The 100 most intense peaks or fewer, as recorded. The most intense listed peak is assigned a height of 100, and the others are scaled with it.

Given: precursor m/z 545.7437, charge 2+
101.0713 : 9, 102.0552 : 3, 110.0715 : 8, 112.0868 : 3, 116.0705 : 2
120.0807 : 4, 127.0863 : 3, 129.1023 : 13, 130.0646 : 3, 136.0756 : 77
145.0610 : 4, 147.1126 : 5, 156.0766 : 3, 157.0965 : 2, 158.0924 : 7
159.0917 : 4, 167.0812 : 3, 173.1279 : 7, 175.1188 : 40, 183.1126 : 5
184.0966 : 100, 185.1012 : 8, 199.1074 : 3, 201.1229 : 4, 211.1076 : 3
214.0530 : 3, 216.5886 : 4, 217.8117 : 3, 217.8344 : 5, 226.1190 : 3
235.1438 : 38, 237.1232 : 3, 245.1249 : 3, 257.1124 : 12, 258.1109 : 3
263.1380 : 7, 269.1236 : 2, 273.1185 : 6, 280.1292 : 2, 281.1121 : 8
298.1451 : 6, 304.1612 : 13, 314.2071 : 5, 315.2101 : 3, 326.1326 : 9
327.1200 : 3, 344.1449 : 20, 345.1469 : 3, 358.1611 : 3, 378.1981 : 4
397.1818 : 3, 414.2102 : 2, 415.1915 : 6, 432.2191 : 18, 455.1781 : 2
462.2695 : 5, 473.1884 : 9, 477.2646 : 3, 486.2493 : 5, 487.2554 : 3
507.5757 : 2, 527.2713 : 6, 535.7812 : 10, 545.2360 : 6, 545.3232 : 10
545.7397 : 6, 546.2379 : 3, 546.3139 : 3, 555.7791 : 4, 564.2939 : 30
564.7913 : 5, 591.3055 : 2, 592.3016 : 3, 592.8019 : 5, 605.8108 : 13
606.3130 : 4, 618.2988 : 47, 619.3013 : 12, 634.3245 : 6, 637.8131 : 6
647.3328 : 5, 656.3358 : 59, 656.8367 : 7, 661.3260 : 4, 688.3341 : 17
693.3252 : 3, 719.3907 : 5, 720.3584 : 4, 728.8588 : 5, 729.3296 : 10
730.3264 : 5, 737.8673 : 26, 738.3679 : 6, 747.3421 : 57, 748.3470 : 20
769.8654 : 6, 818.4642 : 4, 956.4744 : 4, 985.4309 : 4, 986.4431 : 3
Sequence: DK[Succinyl]EWQER
Match probability: 99%
Not ruled out: none in contention
Modified residues: succinylation on K2
Molecular formula: C46H67N13O18
Share of listed intensity explained: 31%
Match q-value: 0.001
Organism: Mus musculus
Precursor neutral mass: 1089.473 Da
Order not shown by the fragments: D1-K2
Fragment assignments: 747.3421 [y5+], 618.2988 [y4+], 175.1188 [y1+], 344.1449 [b2+], 748.3470 [y5+ M+1], 432.2191 [y3+], 304.1612 [y2+], 619.3013 [y4+ M+1], 729.3296 [y5-H2O+], 101.0713 [imm Q], 473.1884 [b3+], 326.1326 [b2-H2O+], 158.0924 [y1-NH3+], 545.7397 [precursor++], 415.1915 [y3-NH3+], 730.3264 [y5-H2O+ M+1], 159.0917 [imm W], 546.2379 [precursor++ M+1], 112.0868 [imm R-NH3], 345.1469 [b2+ M+1], 327.1200 [b2-NH3+], 102.0552 [imm E], 455.1781 [b3-H2O+], 414.2102 [y3-H2O+]

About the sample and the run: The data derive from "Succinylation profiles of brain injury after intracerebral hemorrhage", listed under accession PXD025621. Derived from Mus musculus. Protein digestion was performed with trypsin. Fragmentation was carried out by HCD, with Q Exactive HF as the instrument.